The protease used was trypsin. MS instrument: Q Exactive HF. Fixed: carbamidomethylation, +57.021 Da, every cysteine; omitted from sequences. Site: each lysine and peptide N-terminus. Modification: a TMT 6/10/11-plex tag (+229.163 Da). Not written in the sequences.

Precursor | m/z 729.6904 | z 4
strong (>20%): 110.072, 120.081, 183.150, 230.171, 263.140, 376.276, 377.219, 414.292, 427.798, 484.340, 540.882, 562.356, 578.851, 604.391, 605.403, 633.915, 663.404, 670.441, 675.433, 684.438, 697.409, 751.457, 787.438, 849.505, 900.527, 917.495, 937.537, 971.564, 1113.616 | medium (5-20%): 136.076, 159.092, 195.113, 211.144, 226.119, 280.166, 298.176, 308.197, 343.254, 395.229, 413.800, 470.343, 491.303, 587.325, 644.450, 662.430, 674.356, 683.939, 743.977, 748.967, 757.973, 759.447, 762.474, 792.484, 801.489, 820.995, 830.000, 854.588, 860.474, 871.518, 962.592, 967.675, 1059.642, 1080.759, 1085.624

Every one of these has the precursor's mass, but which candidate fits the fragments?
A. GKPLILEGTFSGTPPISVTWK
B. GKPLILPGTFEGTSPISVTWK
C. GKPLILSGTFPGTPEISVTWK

Option A, GKPLILEGTFSGTPPISVTWK. Matched b and y ion counts: 21 for A, 14 for B and 13 for C.

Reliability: confident, 99%
Interpreted peaks:
mz,ion
376.276,y(1)
562.356,y(2)
663.404,y(3)
762.474,y(4)
849.505,y(5)
962.592,y(6)
1059.642,y(7)
578.851,y(8)^2
644.450,b(2)
854.588,b(4)
427.798,b(4)^2
967.675,b(5)
484.340,b(5)^2
1080.759,b(6)
540.882,b(6)^2
605.403,b(7)^2
633.915,b(8)^2
684.438,b(9)^2
757.973,b(10)^2
801.489,b(11)^2
830.000,b(12)^2
675.433,b(9)-18^2
748.967,b(10)-18^2
792.484,b(11)-18^2
820.995,b(12)-18^2
871.518,b(13)-18^2
183.150,int. PL-28
195.113,int. PP
211.144,int. PL
280.166,int. PIS-18
298.176,int. PIS
308.197,int. PPI
395.229,int. PPIS
120.081,immonium F
159.092,immonium W
230.171,cleaved tag